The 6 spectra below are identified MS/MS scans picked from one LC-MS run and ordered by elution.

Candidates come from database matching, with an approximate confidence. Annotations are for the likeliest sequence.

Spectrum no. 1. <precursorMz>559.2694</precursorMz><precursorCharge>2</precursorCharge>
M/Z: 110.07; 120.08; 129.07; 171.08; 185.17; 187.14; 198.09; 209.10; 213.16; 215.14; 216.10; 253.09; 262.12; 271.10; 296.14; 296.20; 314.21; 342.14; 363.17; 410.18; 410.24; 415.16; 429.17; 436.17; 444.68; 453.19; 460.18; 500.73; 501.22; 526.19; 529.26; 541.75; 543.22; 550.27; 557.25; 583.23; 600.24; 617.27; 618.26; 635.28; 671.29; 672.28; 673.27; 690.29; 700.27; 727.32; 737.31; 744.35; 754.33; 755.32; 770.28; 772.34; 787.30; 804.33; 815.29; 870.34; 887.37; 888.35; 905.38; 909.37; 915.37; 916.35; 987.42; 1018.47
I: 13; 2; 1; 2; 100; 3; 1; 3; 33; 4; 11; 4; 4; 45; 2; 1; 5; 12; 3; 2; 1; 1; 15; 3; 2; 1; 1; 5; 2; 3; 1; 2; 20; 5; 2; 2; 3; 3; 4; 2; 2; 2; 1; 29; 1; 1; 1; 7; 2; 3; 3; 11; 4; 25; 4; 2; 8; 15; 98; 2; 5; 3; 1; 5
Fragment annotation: 110.07 -> H immonium, 120.08 -> F immonium, 185.17 -> a(2), 187.14 -> int. IT-CO, 198.09 -> int. TN-H2O, 209.10 -> int. AH, 213.16 -> b(2), 215.14 -> int. IT, 216.10 -> int. TN, 253.09 -> y(2)-H2O, 262.12 -> int. NF, 271.10 -> y(2), 296.14 -> int. SAH, 296.20 -> b(3)-H2O, 314.21 -> b(3), 342.14 -> y(3), 363.17 -> int. TNF, 410.18 -> int. NSAH, 410.24 -> b(4)-H2O, 429.17 -> y(4), 444.68 -> y(8)-NH3++, 453.19 -> y(8)++, 500.73 -> y(9)-H2O++, 501.22 -> y(9)-NH3++, 526.19 -> y(5)-NH3, 543.22 -> y(5), 550.27 -> p-H2O++, 672.28 -> y(6)-H2O, 673.27 -> y(6)-NH3, 690.29 -> y(6), 787.30 -> y(7)-NH3, 804.33 -> y(7), 887.37 -> y(8)-H2O, 888.35 -> y(8)-NH3, 905.38 -> y(8), 1018.47 -> y(9)
Plausible peptides:
1. VITNFNSAHD: 0.99
Precursor error: +3.8 ppm
Order not shown by the fragments: H9-D10

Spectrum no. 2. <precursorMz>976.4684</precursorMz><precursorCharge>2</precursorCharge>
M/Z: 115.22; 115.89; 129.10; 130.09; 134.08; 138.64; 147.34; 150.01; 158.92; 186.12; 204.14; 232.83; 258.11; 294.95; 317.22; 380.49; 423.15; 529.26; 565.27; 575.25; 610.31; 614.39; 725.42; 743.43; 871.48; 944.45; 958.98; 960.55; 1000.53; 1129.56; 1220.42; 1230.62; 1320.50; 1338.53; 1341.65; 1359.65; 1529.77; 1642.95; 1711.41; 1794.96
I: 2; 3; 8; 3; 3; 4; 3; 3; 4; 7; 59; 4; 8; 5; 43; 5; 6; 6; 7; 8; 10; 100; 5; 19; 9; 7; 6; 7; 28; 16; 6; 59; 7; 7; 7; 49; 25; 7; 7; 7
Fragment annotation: 129.10 -> y(1)-H2O, 130.09 -> y(1)-NH3, 186.12 -> y(2)-H2O, 204.14 -> y(2), 258.11 -> b(3)-H2O, 317.22 -> y(3), 423.15 -> b(4), 529.26 -> b(6)-CH4SO, 575.25 -> b(6)-H2O, 614.39 -> y(6), 725.42 -> y(7)-H2O, 743.43 -> y(7), 871.48 -> y(8), 1000.53 -> y(9), 1230.62 -> y(11), 1338.53 -> b(12), 1341.65 -> y(12)-H2O, 1359.65 -> y(12), 1529.77 -> y(14)
Plausible peptides:
1. TSSM[+15.9949]GLETEEQEPSIIGK: 0.99
Precursor error: +6.7 ppm
Order not shown by the fragments: T1-M4, G5-L6, T8-E9, P13-I15, G17-K18

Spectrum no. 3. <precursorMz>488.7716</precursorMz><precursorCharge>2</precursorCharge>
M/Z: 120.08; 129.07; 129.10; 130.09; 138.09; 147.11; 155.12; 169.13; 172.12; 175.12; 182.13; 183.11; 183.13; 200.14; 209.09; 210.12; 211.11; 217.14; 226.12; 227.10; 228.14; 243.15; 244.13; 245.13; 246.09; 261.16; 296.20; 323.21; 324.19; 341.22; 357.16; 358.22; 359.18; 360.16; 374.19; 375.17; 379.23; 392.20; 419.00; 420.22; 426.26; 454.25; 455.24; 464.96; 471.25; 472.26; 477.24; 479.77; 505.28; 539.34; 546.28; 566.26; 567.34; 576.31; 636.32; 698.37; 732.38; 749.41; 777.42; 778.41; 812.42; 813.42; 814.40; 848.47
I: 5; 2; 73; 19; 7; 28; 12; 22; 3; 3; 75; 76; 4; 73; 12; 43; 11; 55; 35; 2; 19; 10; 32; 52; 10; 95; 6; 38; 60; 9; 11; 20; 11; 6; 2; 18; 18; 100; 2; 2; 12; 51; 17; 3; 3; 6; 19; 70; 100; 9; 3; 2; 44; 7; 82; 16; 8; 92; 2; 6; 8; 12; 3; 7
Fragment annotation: 129.10 -> y(1)-H2O, 130.09 -> y(1)-NH3, 147.11 -> y(1), 200.14 -> a(2), 210.12 -> b(2)-H2O, 211.11 -> b(2)-NH3, 217.14 -> int. LM-CO, 228.14 -> b(2), 243.15 -> y(2)-H2O, 244.13 -> y(2)-NH3, 245.13 -> int. LM, 246.09 -> int. MN, 261.16 -> y(2), 323.21 -> b(3)-H2O, 324.19 -> b(3)-NH3, 341.22 -> b(3), 358.22 -> int. LMI, 359.18 -> int. IMN, 374.19 -> y(3)-H2O, 375.17 -> y(3)-NH3, 392.20 -> y(3), 454.25 -> b(4)-H2O, 472.26 -> b(4), 479.77 -> p-H2O++, 505.28 -> y(4), 567.34 -> b(5)-H2O, 636.32 -> y(5), 698.37 -> b(6)-H2O, 732.38 -> y(6)-NH3, 749.41 -> y(6), 812.42 -> b(7)-H2O, 848.47 -> y(7)
Plausible peptides:
1. QVLMIMNK: 0.99
Precursor error: +4.2 ppm
Order not shown by the fragments: none

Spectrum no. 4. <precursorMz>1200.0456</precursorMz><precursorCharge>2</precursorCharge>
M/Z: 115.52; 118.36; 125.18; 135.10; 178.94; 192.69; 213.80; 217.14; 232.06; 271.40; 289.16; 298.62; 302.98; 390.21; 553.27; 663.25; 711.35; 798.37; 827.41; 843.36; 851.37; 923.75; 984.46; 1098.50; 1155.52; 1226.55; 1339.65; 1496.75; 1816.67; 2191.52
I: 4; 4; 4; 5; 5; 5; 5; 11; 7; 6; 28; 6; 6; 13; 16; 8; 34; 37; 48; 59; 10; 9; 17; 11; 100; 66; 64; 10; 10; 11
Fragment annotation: 217.14 -> a(2), 289.16 -> y(3), 390.21 -> y(4), 553.27 -> y(5), 711.35 -> y(7), 798.37 -> y(8), 984.46 -> y(9), 1098.50 -> y(10), 1155.52 -> y(11), 1226.55 -> y(12), 1339.65 -> y(13)
Plausible peptides:
1. MINSNDDNGVLAGNWSGTYTGGR: 0.90
Precursor error: +6.6 ppm
Order not shown by the fragments: M1-V10, G17-T18, G21-R23

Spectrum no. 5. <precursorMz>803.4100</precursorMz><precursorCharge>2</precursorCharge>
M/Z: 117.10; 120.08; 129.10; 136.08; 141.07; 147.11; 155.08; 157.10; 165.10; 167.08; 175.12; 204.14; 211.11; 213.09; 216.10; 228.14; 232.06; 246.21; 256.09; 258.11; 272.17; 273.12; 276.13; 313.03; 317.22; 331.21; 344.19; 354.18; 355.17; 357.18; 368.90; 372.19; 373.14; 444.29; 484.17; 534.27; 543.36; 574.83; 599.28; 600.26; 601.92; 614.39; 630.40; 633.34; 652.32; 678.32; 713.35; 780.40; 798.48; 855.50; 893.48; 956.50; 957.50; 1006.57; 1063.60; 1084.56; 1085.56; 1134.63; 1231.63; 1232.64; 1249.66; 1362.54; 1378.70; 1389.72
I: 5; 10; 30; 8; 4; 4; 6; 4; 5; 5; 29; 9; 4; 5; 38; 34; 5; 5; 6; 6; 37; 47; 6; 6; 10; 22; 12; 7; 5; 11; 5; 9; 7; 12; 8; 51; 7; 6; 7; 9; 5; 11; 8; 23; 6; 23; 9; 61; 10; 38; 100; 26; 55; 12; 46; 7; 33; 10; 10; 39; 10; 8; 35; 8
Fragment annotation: 120.08 -> F immonium, 129.10 -> int. VG-CO, 157.10 -> int. VG, 175.12 -> y(1), 211.11 -> b(2)-NH3, 216.10 -> int. TN, 228.14 -> b(2), 258.11 -> int. QE, 357.18 -> b(3), 373.14 -> int. QED, 534.27 -> y(5), 600.26 -> b(6), 633.34 -> y(6), 713.35 -> b(7), 780.40 -> y(7), 893.48 -> y(8), 1006.57 -> y(9), 1063.60 -> y(10), 1134.63 -> y(11), 1232.64 -> y(12)-NH3, 1249.66 -> y(12), 1378.70 -> y(13)
Plausible peptides:
1. VQEDAGIIFVGSTNR: 0.90
Precursor error: -6.5 ppm
Order not shown by the fragments: V1-Q2, G11-N14

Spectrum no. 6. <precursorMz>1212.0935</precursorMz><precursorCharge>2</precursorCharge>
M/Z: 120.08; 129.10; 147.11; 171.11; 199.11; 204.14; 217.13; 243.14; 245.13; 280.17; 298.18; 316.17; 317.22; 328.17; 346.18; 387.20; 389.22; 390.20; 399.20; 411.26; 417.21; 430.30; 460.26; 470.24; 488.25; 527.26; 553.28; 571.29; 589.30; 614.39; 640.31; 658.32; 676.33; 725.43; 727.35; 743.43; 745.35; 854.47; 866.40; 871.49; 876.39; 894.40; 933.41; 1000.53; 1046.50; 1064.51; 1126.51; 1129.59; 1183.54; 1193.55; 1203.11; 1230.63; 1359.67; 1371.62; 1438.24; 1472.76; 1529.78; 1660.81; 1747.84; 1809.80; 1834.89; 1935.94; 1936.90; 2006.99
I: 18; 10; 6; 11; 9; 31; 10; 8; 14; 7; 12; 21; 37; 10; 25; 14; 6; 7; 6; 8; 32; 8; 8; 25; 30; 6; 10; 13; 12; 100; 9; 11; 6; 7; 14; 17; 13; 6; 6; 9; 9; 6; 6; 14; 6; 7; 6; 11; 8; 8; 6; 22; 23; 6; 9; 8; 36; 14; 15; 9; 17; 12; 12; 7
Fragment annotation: 120.08 -> F immonium, 129.10 -> y(1)-H2O, 147.11 -> y(1), 171.11 -> a(2), 199.11 -> b(2), 204.14 -> y(2), 217.13 -> int. PF-CO, 243.14 -> int. LE, 245.13 -> int. PF, 280.17 -> int. PSI-H2O, 298.18 -> int. PSI, 316.17 -> int. PFA, 317.22 -> y(3), 328.17 -> b(3)-H2O, 346.18 -> b(3), 387.20 -> int. PFAA, 389.22 -> a(4), 399.20 -> b(4)-H2O, 411.26 -> int. PSII, 417.21 -> b(4), 430.30 -> y(4), 460.26 -> a(5), 470.24 -> b(5)-H2O, 488.25 -> b(5), 571.29 -> b(6)-H2O, 589.30 -> b(6), 614.39 -> y(6), 658.32 -> b(7)-H2O, 676.33 -> b(7), 725.43 -> y(7)-H2O, 743.43 -> y(7), 745.35 -> b(8)-H2O, 854.47 -> y(8)-NH3, 871.49 -> y(8), 876.39 -> b(9)-H2O, 894.40 -> b(9), 933.41 -> b(10)-H2O, 1000.53 -> y(9), 1046.50 -> b(11)-H2O, 1064.51 -> b(11), 1129.59 -> y(10), 1193.55 -> b(12), 1230.63 -> y(11), 1359.67 -> y(12), 1472.76 -> y(13), 1529.78 -> y(14), 1660.81 -> y(15), 1747.84 -> y(16), 1809.80 -> b(17), 1834.89 -> y(17), 1935.94 -> y(18), 2006.99 -> y(19)
Plausible peptides:
1. TPFAATSSMGLETEEQEPSIIGK: 0.99
Precursor error: +6.2 ppm
Order not shown by the fragments: T1-P2, P18-S19

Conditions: Sampled organism(s): Homo sapiens. The fragmentation method was HCD.